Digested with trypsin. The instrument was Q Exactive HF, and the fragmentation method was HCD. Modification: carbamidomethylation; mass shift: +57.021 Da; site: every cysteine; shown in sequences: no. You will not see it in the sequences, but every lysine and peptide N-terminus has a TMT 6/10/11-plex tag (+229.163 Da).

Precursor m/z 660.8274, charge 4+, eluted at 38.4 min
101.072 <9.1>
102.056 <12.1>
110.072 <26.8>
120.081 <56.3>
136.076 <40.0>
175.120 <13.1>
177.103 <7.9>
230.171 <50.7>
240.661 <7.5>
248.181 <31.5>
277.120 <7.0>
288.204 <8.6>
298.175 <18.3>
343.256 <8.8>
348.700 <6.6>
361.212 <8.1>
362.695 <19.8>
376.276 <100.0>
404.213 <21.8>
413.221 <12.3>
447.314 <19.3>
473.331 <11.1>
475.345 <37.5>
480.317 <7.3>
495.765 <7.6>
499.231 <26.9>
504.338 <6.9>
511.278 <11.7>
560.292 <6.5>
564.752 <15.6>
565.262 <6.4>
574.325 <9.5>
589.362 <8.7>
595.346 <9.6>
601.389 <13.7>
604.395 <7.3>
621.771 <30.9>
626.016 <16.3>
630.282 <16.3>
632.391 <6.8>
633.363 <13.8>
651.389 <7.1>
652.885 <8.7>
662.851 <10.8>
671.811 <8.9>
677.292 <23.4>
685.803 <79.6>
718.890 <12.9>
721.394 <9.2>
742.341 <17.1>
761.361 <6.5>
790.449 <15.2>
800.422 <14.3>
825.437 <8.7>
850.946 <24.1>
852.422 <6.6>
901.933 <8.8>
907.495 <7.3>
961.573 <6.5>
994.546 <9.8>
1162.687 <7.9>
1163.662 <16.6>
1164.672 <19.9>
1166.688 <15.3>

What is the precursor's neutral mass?
2639.280 Da, which is the difference m/z − 1.00728 multiplied by 4.

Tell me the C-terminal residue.
Residue: lysine (K).

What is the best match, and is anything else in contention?
1) GNHETDNMNQIYGFEGEVK (0.99)

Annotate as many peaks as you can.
{"101.072": "Q immonium", "102.056": "E immonium", "110.072": "H immonium", "120.081": "F immonium", "136.076": "Y immonium", "230.171": "whole tag", "277.120": "int FE", "376.276": "y1", "475.345": "y2", "499.231": "b7^2+", "564.752": "b8^2+", "604.395": "y3", "621.771": "b9^2+", "677.292": "b10-NH3^2+", "685.803": "b10^2+", "742.341": "b11^2+", "790.449": "y5", "994.546": "y7"}
Apparently also in the isolation window: MVNFPQK (2+), giving y2 504.338, b3 574.325, y3 601.389, b4 721.394, y6 961.573